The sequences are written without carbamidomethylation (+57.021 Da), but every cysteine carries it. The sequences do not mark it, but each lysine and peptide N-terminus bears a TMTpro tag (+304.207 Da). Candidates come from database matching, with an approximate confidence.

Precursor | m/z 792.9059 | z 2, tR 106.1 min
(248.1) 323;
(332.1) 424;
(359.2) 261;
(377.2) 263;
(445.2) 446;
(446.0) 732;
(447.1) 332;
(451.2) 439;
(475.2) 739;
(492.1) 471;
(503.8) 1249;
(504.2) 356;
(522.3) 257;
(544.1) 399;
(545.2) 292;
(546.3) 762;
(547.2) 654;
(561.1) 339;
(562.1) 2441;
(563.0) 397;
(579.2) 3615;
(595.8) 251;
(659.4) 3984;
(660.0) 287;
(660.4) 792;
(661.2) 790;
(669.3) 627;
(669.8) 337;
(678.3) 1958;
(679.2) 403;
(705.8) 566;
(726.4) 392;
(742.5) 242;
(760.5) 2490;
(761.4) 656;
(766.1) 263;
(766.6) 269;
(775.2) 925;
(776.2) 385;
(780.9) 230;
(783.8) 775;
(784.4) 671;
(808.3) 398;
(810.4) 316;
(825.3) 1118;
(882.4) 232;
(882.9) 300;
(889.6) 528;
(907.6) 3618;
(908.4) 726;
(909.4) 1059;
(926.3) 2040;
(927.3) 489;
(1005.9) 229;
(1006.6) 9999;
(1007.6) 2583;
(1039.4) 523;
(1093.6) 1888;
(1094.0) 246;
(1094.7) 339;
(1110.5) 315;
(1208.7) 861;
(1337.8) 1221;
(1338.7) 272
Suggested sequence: GLAITFVSDEND
Match confidence: secure
Calculated mass: 1583.8004 Da
Mass error: -2.0 ppm
Explained intensity: 74%
Bonds covered: 9 of 11
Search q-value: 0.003
Matched peaks: 248.1: y2, 359.2: y3-H2O, 377.2: y3, 492.1: y4, 546.3: b3, 561.1: y5-H2O, 562.1: y5-NH3, 563.0: y5-NH3 isotope, 579.2: y5, 659.4: b4, 678.3: y6, 679.2: y6 isotope, 742.5: b5-H2O, 760.5: b5, 761.4: b5 isotope, 808.3: y7-NH3, 825.3: y7, 889.6: b6-H2O, 907.6: b6, 909.4: y8-NH3, 926.3: y8, 927.3: y8 isotope, 1006.6: b7, 1007.6: b7 isotope, 1039.4: y9, 1093.6: b8, 1110.5: y10, 1208.7: b9, 1337.8: b10, 1338.7: b10 isotope

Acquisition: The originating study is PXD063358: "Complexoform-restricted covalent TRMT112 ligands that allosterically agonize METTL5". Biological source: Homo sapiens. The sample: strain: Ramos; material: cells; extract: streptavidin enrichment of probe-labelled proteins (protein-directed ABPP); method: TMT multiplex, MS3, Orbitrap; multiplexed conditions: DMSO or competitors FWG-1A, FWG-1B, FWG-2A, FWG-2B (50 µM, 3 h) followed by alkyne probes FWG-3A, FWG-3B, FWG-4A, FWG-4B (10 µM, 1 h); fraction: 06. Proteolysis: trypsin. The method of fragmentation was CID. The fragment scans are low resolution (about ±0.5 m/z).